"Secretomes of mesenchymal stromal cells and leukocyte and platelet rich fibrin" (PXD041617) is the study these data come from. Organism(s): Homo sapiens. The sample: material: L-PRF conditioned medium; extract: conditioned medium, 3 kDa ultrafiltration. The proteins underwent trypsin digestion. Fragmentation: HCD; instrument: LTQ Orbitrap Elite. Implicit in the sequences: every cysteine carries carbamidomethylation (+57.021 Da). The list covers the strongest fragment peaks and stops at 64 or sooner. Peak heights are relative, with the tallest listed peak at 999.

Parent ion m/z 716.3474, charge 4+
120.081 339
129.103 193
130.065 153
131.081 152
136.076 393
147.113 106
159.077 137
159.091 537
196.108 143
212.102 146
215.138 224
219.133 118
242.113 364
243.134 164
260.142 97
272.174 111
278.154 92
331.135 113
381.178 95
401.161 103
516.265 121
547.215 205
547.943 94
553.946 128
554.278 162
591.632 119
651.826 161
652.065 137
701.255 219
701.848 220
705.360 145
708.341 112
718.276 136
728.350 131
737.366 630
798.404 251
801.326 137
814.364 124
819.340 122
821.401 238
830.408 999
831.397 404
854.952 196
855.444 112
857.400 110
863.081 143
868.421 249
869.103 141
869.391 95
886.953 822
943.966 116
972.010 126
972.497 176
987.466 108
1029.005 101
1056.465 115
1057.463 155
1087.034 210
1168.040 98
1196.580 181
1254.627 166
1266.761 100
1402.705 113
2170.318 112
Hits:
1) ASTPNGYDNGIIWATWKTRWYSM[Oxidation]K	almost certain, 98%
Modified residues: oxidation on M23
Chemical formula: C131H188N34O37S
Precursor mass error: +0.3 ppm
Explained intensity: 57%
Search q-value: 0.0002
From protein: Fibrinogen gamma chain (FGG, P02679)
Protein's organism: Homo sapiens
Measured neutral mass: 2861.360 Da
Matched peaks:
  830.408 y12++
  886.953 y13++
  737.366 y11++
  159.091 imm W
  136.076 imm Y
  242.113 b3-H2O
  798.404 y12-CH4SO++
  868.421 y21+++
  821.401 y12-H2O++
  701.848 y10++
  547.215 PNGYD internal
  854.952 y13-CH4SO++
  129.103 y1-H2O
  1196.580 y19++
  554.278 y12+++ M+1
  131.081 a2
  212.102 PN internal
  159.077 b2
  728.350 y11-H2O++
  553.946 y12+++
  972.010 y15++
  591.632 y13+++
  1402.705 y10
  987.466 y7
  147.113 y1
  1029.005 y16++
  381.178 y3
  869.391 y6-NH3